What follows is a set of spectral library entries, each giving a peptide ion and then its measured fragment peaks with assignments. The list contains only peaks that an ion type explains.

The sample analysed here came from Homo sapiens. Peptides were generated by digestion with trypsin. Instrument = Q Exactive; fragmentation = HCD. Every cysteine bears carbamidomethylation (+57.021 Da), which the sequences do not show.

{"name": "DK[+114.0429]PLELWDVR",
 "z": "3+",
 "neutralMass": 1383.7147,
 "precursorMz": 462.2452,
 "msms": [[102.056, 12, "immonium E"], [158.093, 6, "y(1)-NH3+"], [159.092, 36, "immonium W"], [175.119, 23, "y(1)+"], [257.162, 4, "y(2)-NH3+"], [274.188, 100, "y(2)+"], [279.638, 16, "y(4)-NH3++"], [340.186, 12, "int(PLE)"], [358.173, 6, "b(2)+"], [389.215, 25, "y(3)+"], [568.311, 5, "b(4)+"], [575.295, 28, "y(4)+"], [688.380, 11, "y(5)+"], [697.352, 9, "b(5)+"], [810.440, 4, "b(6)+"]]}
P(correct): 99%

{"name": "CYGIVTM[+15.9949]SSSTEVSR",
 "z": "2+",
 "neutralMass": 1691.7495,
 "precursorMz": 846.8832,
 "msms": [[102.056, 4, "immonium E"], [133.044, 7, "a(1)+"], [136.076, 4, "immonium Y"], [175.119, 7, "y(1)+"], [201.123, 5, "int(VT)"], [249.091, 2, "int(TM[+15.9949])"], [262.152, 9, "y(2)+"], [270.181, 3, "int(GIV)"], [296.107, 48, "a(2)+"], [324.102, 26, "b(2)+"], [334.176, 4, "int(YGI)"], [361.220, 6, "y(3)+"], [381.124, 100, "b(3)+"], [433.245, 3, "int(YGIV)"], [466.214, 24, "a(4)+"], [490.264, 3, "y(4)+"], [494.207, 14, "b(4)+"], [591.313, 2, "y(5)+"], [678.344, 5, "y(6)+"], [765.377, 9, "y(7)+"], [852.408, 16, "y(8)+"], [935.448, 10, "y(9)-CH4SO+"], [999.443, 7, "y(9)+"], [1036.493, 24, "y(10)-CH4SO+"], [1100.492, 18, "y(10)+"], [1135.561, 21, "y(11)-CH4SO+"], [1199.553, 15, "y(11)+"], [1369.672, 4, "y(13)+"]]}
P(correct): 99%

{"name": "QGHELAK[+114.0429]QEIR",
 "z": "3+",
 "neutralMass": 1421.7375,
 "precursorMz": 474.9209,
 "msms": [[101.072, 20, "a(1)+"], [102.056, 9, "immonium E"], [110.072, 58, "immonium H"], [158.093, 16, "a(2)+"], [175.119, 71, "y(1)+"], [264.151, 9, "y(4)-H2O++"], [267.109, 11, "int(HE)"], [274.135, 12, "b(5)-H2O++"], [288.204, 100, "y(2)+"], [305.136, 11, "b(3)-H2O+"], [306.120, 27, "b(3)-NH3+"], [399.236, 12, "y(3)-H2O+"], [417.247, 58, "y(3)+"], [434.180, 18, "b(4)-H2O+"], [435.163, 46, "b(4)-NH3+"], [527.296, 10, "y(4)-H2O+"], [528.279, 31, "y(4)-NH3+"], [545.306, 91, "y(4)+"], [547.263, 11, "b(5)-H2O+"], [548.246, 41, "b(5)-NH3+"], [618.300, 13, "b(6)-H2O+"], [619.286, 36, "b(6)-NH3+"], [636.312, 28, "b(6)+"], [787.448, 12, "y(5)+"]]}
P(correct): 99%

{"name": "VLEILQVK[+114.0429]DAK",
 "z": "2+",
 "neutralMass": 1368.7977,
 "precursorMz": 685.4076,
 "msms": [[101.072, 11, "immonium Q"], [102.056, 12, "immonium E"], [129.103, 24, "y(1)-H2O+"], [130.087, 12, "y(1)-NH3+"], [147.113, 21, "y(1)+"], [185.165, 100, "a(2)+"], [199.181, 11, "int(IL-CO)"], [200.139, 6, "y(2)-H2O+"], [201.124, 23, "y(2)-NH3+"], [213.160, 92, "b(2)+"], [215.140, 27, "int(LE-CO)"], [218.150, 19, "y(2)+"], [227.176, 10, "int(IL)"], [228.135, 8, "int(QV)"], [242.151, 13, "int(LQ)"], [243.134, 33, "int(LE)"], [333.177, 11, "y(3)+"], [342.203, 60, "b(3)+"], [356.218, 14, "int(LEI)"], [358.173, 8, "int(K[+114.0429]D)"], [427.292, 7, "a(4)+"], [429.211, 7, "int(K[+114.0429]DA)"], [455.288, 13, "b(4)+"], [470.273, 5, "int(QVK[+114.0429])"], [575.316, 29, "y(4)+"], [674.386, 26, "y(5)+"], [784.436, 10, "y(6)-H2O+"], [785.419, 15, "y(6)-NH3+"], [802.443, 22, "y(6)+"], [915.528, 41, "y(7)+"], [1028.614, 19, "y(8)+"], [1139.645, 5, "y(9)-H2O+"], [1157.656, 19, "y(9)+"]]}
P(correct): 99%